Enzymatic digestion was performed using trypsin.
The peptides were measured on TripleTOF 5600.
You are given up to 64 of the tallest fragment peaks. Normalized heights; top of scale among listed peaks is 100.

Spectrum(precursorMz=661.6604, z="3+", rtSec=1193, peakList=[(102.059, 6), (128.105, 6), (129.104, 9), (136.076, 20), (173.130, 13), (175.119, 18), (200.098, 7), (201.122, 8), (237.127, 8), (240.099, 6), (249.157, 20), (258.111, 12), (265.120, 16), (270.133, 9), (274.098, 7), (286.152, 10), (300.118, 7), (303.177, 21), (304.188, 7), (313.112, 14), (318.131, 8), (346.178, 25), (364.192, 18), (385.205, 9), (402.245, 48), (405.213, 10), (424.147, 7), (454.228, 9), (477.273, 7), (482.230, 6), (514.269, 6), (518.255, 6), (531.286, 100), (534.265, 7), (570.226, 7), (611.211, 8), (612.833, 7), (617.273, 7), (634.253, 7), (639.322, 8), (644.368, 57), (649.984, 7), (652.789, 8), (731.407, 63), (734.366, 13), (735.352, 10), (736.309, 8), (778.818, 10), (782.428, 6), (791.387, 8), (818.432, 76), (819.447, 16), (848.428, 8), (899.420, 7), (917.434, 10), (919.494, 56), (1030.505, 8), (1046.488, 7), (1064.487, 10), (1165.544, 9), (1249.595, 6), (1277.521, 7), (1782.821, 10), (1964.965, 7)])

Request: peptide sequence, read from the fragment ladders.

With a charge of 3+, the precursor at m/z 661.6604 amounts to 1981.959 Da as a neutral molecule.

From the C-terminus, the y series, with water plus one proton (19.018) as its origin:
y1 175.119: +156.101 = R
y2 303.177: +128.058 = Q
y3 402.245: +99.068 = V
y4 531.286: +129.041 = E
y5 644.368: +113.082 = L/I
y6 731.407: +87.039 = S
y7 818.432: +87.025 = S
y8 919.494: +101.062 = T
y? 1249.595: +330.101 = an unassigned stretch
Last y -> MH+ (whole peptide): 733.37 = an unassigned stretch

b ladder from the N-terminus, baseline proton = 1.007:
b2 201.122: +200.115 = maybe L/I + S, or T + V; order not shown
b3 364.192: +163.070 = Y
b4 477.273: +113.081 = L/I
b6 734.366: +257.093 = maybe C(+57.02) + P, or E + Q; order not shown
b7 791.387: +57.021 = G
b8 848.428: +57.041 = G
b10 1064.487: +216.059 = maybe D + T, or E + S; order not shown
b11 1165.544: +101.057 = T

What the steps support is [gap 200.115]YL[gap 257.093]GG[gap 216.059]TSSLEVQR; they leave the rest open. L = Leu or Ile.

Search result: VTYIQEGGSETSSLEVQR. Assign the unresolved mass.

200.115 = VT (calculated 200.116)
257.093 = QE (calculated 257.101)
216.059 = SE (calculated 216.075)
Calculated mass 1981.959 Da; observed 1981.959 Da.

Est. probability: 0.99
Ion assignments: 175.119 y1, 303.177 y2, 402.245 y3, 531.286 y4, 644.368 y5, 731.407 y6, 818.432 y7, 919.494 y8, 1249.595 y12, 1782.821 y16, 201.122 b2, 364.192 b3, 477.273 b4, 734.366 b6, 791.387 b7, 848.428 b8, 1064.487 b10, 1165.544 b11, 286.152 y2-NH3, 514.269 y4-NH3, 1030.505 y9-H2O, 346.178 b3-H2O, 917.434 b9-H2O, 1046.488 b10-H2O, 173.130 a2, 300.118 int(SET-H2O), 318.131 int(SET), 405.213 int(YIQ), 136.076 imm Y